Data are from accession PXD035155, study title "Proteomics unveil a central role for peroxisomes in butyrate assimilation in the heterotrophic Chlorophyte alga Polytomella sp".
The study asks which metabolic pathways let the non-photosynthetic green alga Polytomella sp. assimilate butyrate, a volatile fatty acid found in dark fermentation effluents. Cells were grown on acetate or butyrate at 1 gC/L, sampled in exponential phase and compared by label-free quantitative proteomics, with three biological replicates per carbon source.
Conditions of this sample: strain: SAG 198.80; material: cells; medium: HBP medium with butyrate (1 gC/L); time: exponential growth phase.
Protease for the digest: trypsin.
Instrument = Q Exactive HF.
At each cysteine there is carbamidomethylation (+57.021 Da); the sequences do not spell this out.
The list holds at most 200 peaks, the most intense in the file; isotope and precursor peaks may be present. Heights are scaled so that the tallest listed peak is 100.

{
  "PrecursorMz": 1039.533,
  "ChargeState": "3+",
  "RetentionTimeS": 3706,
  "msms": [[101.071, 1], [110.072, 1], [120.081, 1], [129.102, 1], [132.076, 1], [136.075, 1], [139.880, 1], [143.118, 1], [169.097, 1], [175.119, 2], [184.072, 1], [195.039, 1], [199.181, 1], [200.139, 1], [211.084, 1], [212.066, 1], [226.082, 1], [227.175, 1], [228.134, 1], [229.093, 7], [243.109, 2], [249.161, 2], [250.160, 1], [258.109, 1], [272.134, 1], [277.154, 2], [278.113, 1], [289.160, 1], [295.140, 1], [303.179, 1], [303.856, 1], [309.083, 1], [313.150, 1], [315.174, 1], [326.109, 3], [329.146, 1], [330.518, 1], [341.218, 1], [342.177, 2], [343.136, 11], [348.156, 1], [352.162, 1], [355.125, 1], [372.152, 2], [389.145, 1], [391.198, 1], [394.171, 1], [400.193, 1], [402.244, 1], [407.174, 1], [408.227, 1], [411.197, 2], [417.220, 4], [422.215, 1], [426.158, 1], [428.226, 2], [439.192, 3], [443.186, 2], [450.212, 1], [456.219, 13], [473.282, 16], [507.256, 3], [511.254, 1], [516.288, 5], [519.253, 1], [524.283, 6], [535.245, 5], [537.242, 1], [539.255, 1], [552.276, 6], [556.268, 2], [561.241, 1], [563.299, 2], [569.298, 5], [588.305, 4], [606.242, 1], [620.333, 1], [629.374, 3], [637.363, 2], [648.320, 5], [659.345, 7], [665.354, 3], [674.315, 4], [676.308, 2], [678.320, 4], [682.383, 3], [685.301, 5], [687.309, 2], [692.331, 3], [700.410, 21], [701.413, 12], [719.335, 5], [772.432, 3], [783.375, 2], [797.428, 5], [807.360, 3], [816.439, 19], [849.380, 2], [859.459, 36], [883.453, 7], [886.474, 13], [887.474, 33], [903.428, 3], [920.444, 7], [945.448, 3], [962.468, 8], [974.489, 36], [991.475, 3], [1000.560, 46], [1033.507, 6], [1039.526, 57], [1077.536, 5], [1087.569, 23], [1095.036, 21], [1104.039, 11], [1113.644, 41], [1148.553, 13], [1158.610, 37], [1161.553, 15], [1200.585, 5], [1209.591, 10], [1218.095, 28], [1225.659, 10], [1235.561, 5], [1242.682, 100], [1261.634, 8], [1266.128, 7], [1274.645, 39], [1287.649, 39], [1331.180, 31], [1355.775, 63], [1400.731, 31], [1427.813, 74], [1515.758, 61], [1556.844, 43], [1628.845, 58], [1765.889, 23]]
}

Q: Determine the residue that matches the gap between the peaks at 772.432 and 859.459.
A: With a residue mass of 87.032, serine (S) matches the gap of 87.027.

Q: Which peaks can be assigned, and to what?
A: 175.119 (y1); 289.160 (y2); 402.244 (y3); 473.282 (y4); 588.305 (y5); 659.345 (y6); 772.432 (y7); 859.459 (y8); 974.489 (y9); 1087.569 (y10); 1158.610 (y11); 1287.649 (y12); 1400.731 (y13); 1515.758 (y14); 1628.845 (y15); 1765.889 (y16); 883.453 (y16^2); 1104.039 (y20^2); 1161.553 (y21^2); 1218.095 (y22^2); 1274.645 (y23^2); 1331.180 (y24^2); 229.093 (b2); 343.136 (b3); 456.219 (b4); 569.298 (b5); 682.383 (b6); 272.134 (y2-17); 1095.036 (y20-18^2); 1209.591 (y22-17^2); 1266.128 (y23-17^2); 211.084 (b2-18); 212.066 (b2-17); 326.109 (b3-17); 439.192 (b4-17); 552.276 (b5-17); 665.354 (b6-17); 428.226 (a4); 1033.507 (prec-18^3); 1039.526 (prec^3); 199.181 (int LL-28); 200.139 (int NL-28); 227.175 (int LL); 228.134 (int NL); 258.109 (int ADA); 295.140 (int PTN-18); 313.150 (int PTN); 341.218 (int NLL); 342.177 (int NNL); 678.320 (int PTNHLD); 110.072 (immonium H)

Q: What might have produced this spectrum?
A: NNNLLLLDEPTNHLDIEAIDSLADAINR, probability 0.99